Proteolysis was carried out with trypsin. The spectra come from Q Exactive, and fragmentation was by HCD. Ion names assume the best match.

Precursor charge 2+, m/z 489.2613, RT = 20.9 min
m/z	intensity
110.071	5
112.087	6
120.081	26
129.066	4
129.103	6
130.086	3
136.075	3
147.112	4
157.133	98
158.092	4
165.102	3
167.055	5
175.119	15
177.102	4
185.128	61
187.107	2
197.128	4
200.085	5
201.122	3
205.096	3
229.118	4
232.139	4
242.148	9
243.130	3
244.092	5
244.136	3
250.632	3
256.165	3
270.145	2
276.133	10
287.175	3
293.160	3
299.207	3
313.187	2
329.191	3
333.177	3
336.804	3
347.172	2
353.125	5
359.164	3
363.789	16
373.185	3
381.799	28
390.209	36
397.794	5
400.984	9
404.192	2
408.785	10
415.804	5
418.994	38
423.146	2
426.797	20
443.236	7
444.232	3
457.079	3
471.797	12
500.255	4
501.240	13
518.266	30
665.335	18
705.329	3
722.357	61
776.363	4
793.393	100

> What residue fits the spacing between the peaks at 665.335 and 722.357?
A residue mass of 57.021, that of glycine (G), matches the observed gap of 57.022.

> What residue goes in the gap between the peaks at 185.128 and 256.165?
A gap of 71.037 fits alanine (A), residue mass 71.037.

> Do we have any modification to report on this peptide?
No, none to report.

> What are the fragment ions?
- y1 +R, 175.12
- y2 +G, 232.14
- y4 +GT, 390.21
- y5 +Q, 518.27
- y6 +F, 665.34
- y7 +G, 722.36
- y8 +A, 793.39
- b2 +AL, 185.13
- b3 +A, 256.17
- b4 +G, 313.19
- y1-NH3, 158.09
- y4-NH3, 373.19
- y5-H2O, 500.26
- y5-NH3, 501.24
- y5-H2O++, 250.63
- y7-NH3, 705.33
- y8-NH3, 776.36
- a2, 157.13
- internal AG, 129.07
- internal GF-CO, 177.10
- internal GF, 205.10
- internal LAG, 242.15
- internal FQ, 276.13
- internal AGFQ, 404.19
- imm. R-NH3, 112.09
- imm. F, 120.08

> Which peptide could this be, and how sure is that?
#1 ALAGFQGTGR (prob. 0.99)